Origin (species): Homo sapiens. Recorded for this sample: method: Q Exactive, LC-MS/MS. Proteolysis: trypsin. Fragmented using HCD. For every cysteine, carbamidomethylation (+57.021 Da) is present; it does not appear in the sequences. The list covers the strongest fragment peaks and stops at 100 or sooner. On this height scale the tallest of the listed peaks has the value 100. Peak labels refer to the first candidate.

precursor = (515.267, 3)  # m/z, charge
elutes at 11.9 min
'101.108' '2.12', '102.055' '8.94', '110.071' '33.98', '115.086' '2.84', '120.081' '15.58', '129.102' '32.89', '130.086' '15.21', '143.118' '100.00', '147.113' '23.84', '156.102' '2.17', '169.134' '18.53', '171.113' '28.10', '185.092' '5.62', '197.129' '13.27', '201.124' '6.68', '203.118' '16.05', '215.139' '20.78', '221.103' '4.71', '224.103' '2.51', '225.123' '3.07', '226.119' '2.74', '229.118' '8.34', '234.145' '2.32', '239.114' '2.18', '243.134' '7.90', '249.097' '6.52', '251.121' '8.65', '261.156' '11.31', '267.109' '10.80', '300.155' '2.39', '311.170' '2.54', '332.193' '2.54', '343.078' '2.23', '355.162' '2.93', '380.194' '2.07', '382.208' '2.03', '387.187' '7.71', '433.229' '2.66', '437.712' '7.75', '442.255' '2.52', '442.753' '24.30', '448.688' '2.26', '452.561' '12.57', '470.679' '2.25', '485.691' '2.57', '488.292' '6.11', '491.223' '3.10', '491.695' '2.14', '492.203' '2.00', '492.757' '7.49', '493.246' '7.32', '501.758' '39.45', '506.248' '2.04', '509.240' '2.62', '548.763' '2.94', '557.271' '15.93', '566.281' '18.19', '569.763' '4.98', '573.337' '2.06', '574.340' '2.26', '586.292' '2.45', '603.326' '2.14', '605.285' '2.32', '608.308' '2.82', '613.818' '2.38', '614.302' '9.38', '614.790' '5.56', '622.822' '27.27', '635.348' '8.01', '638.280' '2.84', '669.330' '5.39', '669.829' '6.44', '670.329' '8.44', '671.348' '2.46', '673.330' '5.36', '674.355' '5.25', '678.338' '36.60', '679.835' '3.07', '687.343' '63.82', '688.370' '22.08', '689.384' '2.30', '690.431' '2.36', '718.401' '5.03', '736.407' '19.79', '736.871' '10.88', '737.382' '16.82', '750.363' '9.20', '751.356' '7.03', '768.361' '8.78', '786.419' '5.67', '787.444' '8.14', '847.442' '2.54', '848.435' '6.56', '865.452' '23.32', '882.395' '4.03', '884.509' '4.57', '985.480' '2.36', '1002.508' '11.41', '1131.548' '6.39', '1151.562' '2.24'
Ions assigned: {"y1 +K": 147.113, "y3 +NA": 332.193, "y4 +R": 488.292, "y6 +TF": 736.407, "y7 +E": 865.452, "y7(2+)": 433.229, "y8 +H": 1002.508, "y8(2+)": 501.758, "y9 +E": 1131.548, "y9(2+)": 566.281, "y10(2+) +L": 622.822, "y11(2+) +E": 687.343, "y12(2+) +V": 736.871, "b2 +AV": 171.113, "b3 +E": 300.155, "y1-H2O": 129.102, "y1-NH3": 130.086, "y2-NH3": 201.124, "y6-H2O": 718.401, "y7-H2O": 847.442, "y8-NH3": 985.480, "y8-H2O(2+)": 492.757, "y8-NH3(2+)": 493.246, "y9-H2O(2+)": 557.271, "y10-H2O(2+)": 613.818, "y11-H2O(2+)": 678.338, "a2": 143.118, "EL-CO internal": 215.139, "EL-H2O internal": 225.123, "VE internal": 229.118, "EH-CO internal": 239.114, "EL internal": 243.134, "EH-H2O internal": 249.097, "EH internal": 267.109, "LEH internal": 380.194, "imm(K)": 101.108, "imm(E)": 102.055, "imm(H)": 110.071, "imm(F)": 120.081}
Likeliest peptide: AVELEHETFRNAK [99%]
Calculated mass: 1542.7791 Da
Bond coverage: 10 of 12
Protein's organism: Homo sapiens
Neutral mass: 1542.779 Da